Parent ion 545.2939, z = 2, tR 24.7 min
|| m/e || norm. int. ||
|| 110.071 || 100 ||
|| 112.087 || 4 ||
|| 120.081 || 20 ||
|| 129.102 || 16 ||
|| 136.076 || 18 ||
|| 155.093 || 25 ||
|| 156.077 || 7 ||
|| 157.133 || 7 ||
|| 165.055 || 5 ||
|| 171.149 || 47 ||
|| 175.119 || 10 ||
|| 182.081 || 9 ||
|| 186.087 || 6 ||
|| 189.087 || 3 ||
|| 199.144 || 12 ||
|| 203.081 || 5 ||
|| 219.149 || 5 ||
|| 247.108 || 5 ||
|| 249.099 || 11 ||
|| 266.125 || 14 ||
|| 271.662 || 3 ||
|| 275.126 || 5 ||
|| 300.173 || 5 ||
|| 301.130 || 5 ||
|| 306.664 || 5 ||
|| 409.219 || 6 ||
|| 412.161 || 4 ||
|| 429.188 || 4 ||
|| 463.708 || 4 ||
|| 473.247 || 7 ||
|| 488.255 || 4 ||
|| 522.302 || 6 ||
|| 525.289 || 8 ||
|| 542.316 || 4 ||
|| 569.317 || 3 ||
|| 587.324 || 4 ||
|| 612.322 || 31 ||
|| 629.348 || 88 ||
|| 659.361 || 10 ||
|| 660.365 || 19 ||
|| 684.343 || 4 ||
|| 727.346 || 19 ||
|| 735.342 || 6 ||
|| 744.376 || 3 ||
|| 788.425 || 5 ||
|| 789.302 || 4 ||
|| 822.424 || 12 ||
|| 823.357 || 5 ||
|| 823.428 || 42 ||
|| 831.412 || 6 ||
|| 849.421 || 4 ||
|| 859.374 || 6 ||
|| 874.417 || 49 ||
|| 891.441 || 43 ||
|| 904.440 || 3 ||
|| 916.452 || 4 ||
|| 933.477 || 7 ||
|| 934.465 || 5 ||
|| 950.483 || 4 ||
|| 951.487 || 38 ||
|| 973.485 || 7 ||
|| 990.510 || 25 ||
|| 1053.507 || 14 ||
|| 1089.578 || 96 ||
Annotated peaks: 175.119 y_1, 542.316 y_4, 271.662 y_4^2+, 629.348 y_5, 744.376 y_6, 891.441 y_7, 990.510 y_8, 199.144 b_2, 525.289 y_4-17, 612.322 y_5-17, 306.664 y_5-17^2+, 727.346 y_6-17, 874.417 y_7-17, 973.485 y_8-17, 171.149 a_2, 1089.578 prec, 112.087 immonium R-17, 120.081 immonium F
Proposed peptides:
1. VVFDSPRNR (almost certain)
Formula: C47H76N16O14
Calculated mass: 1088.5727 Da
Share of listed intensity explained: 49%
Cleavages seen: 6 of 8
Order not shown by the fragments: P6-N8
Probably mixed in: HQYHIRAY, charge 2, m/z 544.27; its peaks: 182.081 y_1, 266.125 b_2, 409.219 y_3, 429.188 b_3, 522.302 y_4, 659.361 y_5, 822.424 y_6, 950.483 y_7

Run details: Sample: Homo sapiens. Experimental condition: material: lung tumor tissue; clinical group: non-small cell lung carcinoma; extract: MHC class I immunoprecipitation (W6/32), eluted peptides. The peptides under study were measured in the absence of a protease digestion step. Acquired on orbitrap.